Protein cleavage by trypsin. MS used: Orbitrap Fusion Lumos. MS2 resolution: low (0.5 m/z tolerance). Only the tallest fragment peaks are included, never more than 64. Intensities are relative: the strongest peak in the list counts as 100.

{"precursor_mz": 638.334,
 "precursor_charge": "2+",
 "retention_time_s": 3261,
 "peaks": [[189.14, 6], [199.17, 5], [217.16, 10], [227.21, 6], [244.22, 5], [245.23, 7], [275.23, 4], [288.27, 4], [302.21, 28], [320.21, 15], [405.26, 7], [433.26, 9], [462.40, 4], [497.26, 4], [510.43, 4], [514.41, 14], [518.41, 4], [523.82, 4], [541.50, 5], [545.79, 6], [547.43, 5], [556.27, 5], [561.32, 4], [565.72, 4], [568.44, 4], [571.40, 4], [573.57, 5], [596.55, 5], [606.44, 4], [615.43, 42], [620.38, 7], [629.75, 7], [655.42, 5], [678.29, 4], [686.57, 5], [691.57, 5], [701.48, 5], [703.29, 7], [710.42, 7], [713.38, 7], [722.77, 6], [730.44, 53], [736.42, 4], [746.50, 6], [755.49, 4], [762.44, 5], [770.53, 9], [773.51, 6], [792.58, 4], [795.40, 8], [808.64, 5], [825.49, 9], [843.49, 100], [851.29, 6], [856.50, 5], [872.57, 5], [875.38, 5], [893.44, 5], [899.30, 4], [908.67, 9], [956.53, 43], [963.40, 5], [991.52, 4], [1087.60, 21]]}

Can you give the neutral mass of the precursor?
1274.653 Da; that is (m/z − 1.00728) times 2.

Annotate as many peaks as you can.
b2 (189.14), y2 (288.27), b3-H2O (302.21), b3 (320.21), a4 (405.26), b4 (433.26), y4 (514.41), y5 (615.43), y6-NH3 (713.38), y6 (730.44), b7 (762.44), y7-H2O (825.49), y7 (843.49), y8 (956.53), y9 (1087.60)

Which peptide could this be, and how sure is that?
1. STMILDTPELR (0.99)

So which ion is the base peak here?
That peak, m/z 843.49, is y7: the last 7 residues (LDTPELR), charge 1+.